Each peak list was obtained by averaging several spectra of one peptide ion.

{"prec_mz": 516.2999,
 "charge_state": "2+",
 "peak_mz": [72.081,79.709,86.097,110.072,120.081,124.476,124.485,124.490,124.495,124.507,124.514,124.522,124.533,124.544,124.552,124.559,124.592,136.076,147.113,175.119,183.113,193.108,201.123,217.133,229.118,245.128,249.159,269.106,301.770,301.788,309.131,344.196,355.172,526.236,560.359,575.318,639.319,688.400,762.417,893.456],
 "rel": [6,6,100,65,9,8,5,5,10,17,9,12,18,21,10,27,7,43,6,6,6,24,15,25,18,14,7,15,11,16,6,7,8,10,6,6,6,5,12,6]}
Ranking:
  PFVIWLEK (prob. 0.99)
Calculated monoisotopic mass: 1030.5852 Da; Bond coverage: 4 of 7; Protein match: Phosphatidylglycerophosphatase B (pgpB, P0A924); Species: Escherichia coli; Order taken from the database: P1-F2, W5-E7
Interpreted peaks: 72.081 -> immonium V; 86.097 -> immonium L/I; 120.081 -> immonium F; 147.113 -> y1+; 217.133 -> a2+; 245.128 -> b2+; 344.196 -> b3+; 575.318 -> y4+; 688.400 -> y5+

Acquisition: Species sampled: Escherichia coli. Fragmentation by HCD.